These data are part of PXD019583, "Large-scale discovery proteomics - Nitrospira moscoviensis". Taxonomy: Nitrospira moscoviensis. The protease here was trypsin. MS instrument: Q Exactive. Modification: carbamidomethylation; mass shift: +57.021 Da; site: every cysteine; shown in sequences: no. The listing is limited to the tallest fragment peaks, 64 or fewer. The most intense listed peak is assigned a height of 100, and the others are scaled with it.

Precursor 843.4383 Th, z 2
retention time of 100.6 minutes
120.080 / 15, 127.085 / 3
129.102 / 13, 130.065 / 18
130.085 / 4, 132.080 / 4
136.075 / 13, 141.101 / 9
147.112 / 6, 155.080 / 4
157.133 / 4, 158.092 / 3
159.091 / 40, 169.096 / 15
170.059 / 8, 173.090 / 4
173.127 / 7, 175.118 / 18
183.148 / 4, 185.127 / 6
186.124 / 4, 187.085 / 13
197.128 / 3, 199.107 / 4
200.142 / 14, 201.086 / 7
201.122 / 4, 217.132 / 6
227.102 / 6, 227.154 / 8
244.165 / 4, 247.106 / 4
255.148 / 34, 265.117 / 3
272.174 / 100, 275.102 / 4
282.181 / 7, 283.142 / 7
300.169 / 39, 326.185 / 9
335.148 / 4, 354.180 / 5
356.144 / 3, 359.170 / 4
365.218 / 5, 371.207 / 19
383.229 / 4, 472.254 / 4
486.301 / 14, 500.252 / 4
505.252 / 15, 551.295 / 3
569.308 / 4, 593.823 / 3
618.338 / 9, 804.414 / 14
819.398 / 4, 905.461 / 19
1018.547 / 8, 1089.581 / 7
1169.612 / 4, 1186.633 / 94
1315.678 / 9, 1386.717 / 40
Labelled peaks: 175.118 is y1 | 335.148 is y2 | 505.252 is y4 | 618.338 is y5 | 804.414 is y6 | 905.461 is y7 | 1018.547 is y8 | 1089.581 is y9 | 1186.633 is y10 | 593.823 is y10^2 | 1315.678 is y11 | 1386.717 is y12 | 300.169 is b2 | 371.207 is b3 | 500.252 is b4 | 158.092 is y1-NH3 | 1169.612 is y10-NH3 | 272.174 is a2 | 472.254 is a4 | 141.101 is PA-CO internal | 157.133 is IA-CO internal | 169.096 is PA internal | 173.090 is AE-CO internal | 185.127 is IA internal | 199.107 is EP-CO internal | 201.086 is AE internal | 227.102 is EP internal | 282.181 is PAL internal | 383.229 is PALT internal | 569.308 is PALTW internal | 159.091 is immonium W
ID: WIAEPALTWIGLCR
ID confidence: confident
PTMs: only the fixed ones; Chemical formula: C79H120N20O19S; Theoretical neutral mass: 1684.8759 Da; Error: -8.2 ppm; Cleavages seen: 11 of 13; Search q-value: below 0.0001; Protein match: Putative Helicase (C-terminal) (NITMOv2_2415, A0A0K2GCZ6); Residues: 553-566; Taxon: Nitrospira moscoviensis